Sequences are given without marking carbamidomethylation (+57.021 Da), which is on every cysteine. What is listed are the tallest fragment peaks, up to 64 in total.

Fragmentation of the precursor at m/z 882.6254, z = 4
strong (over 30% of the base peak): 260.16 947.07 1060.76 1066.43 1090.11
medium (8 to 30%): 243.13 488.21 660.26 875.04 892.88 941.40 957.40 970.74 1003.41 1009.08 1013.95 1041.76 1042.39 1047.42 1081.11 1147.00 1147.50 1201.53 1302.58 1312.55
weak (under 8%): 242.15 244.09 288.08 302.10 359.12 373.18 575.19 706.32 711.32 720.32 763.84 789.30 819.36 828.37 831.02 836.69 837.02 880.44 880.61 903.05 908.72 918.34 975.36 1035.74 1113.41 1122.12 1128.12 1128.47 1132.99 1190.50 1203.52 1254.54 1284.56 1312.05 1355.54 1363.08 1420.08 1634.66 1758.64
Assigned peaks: y2 260.16, b3 373.18, b4 488.21, b6 660.26, b7 789.30, b8 918.34, b9 975.36, b11 1201.53, b12 1302.58, b13^2 720.32, b14^2 763.84, b15^2 828.37, b16^2 892.88, b17^2 957.40, b18^2 1013.95, b20^2 1147.00, b21^2 1190.50, b22^2 1254.54, b22^3 836.69, b23^2 1312.05, b23^3 875.04, b24^3 908.72, b25^2 1420.08, b25^3 947.07, b26^3 970.74, b27^3 1009.08, b28^3 1047.42, b29^3 1066.43, b30^2 1634.66, b30^3 1090.11, y2-H2O 242.15, y2-NH3 243.13, y13-NH3 1355.54, b12-H2O 1284.56, b13-H2O^2 711.32, b15-H2O^2 819.36, internal QD 244.09, internal DDG 288.08, internal GDE 302.10, internal ADDG 359.12, b22^3 iso1 837.02, b20^2 iso1 1147.50, b23^2 iso1 1312.55
Sequences that fit: {"TRDDGDEEGLLTHSEEELEHSQDTDADDGALQ": "almost certain, 99%"}
Precursor error: -0.1 ppm
Explained intensity: 79%
Order not fixed by the main ion series: T1-D3, G5-D6, E19-H20, L31-Q32

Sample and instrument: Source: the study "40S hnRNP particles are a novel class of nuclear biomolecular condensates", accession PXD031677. Species of origin: Homo sapiens. Protein digestion was performed with trypsin.